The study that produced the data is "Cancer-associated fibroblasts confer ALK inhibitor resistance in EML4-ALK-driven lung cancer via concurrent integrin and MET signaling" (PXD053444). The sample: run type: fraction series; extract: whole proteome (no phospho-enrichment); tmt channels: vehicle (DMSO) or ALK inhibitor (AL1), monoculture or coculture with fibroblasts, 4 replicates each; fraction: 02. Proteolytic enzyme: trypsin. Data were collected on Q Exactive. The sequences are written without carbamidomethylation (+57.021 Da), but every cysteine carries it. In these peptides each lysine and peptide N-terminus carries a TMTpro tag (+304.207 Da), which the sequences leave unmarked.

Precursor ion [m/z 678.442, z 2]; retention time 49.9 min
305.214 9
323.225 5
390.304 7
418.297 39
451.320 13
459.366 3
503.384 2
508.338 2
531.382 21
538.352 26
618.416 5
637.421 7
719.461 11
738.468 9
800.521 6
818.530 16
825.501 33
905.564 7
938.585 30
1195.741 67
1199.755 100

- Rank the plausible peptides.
  LISTVSK (firm)

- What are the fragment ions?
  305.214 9 cleaved tag
323.225 5 ?
390.304 7 a1
418.297 39 b1
451.320 13 y1
459.366 3 ?
503.384 2 a2
508.338 2 ?
531.382 21 b2
538.352 26 y2
618.416 5 b3
637.421 7 y3
719.461 11 b4
738.468 9 y4
800.521 6 b5-H2O
818.530 16 b5
825.501 33 y5
905.564 7 b6
938.585 30 y6
1195.741 67 ?
1199.755 100 ?